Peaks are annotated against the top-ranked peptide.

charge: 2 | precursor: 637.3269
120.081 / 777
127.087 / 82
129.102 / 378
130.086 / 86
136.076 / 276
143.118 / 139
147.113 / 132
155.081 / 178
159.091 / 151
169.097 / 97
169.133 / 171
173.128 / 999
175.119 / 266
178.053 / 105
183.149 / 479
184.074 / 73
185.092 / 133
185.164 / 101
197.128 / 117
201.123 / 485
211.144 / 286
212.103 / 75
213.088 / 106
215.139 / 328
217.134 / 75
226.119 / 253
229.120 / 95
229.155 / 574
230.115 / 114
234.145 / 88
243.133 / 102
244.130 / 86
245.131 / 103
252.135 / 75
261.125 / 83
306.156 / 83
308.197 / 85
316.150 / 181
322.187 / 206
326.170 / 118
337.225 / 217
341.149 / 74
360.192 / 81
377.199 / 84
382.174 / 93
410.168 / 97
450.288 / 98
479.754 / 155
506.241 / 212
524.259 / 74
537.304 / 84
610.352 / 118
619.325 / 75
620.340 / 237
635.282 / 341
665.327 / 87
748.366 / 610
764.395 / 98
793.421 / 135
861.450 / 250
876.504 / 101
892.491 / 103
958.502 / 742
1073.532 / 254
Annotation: 173.128 [a2]; 175.119 [y1]; 201.123 [b2]; 306.156 [y2]; 316.150 [b3]; 326.170 [int. LDP]; 377.199 [y3]; 479.754 [y8^2]; 506.241 [y4]; 635.282 [y5]; 748.366 [y6]; 861.450 [y7]; 958.502 [y8]; 1073.532 [y9]
Leading candidate: SLDPLLEEAMR (99%)
Chemical formula: C54H92N14O19S
Precursor mass error: +0.7 ppm
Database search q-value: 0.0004

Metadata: Organism of origin: Sporothrix sp. EVs lyophilized, bead-lysed in 8 M urea, reduced (DTT), alkylated (iodoacetamide), trypsin-digested, stage-tip desalted; nanoLC C18 90-min gradient on Orbitrap Exploris 480, DDA with HCD. The proteins had been digested by trypsin. These are HCD spectra acquired on Orbitrap Exploris 480.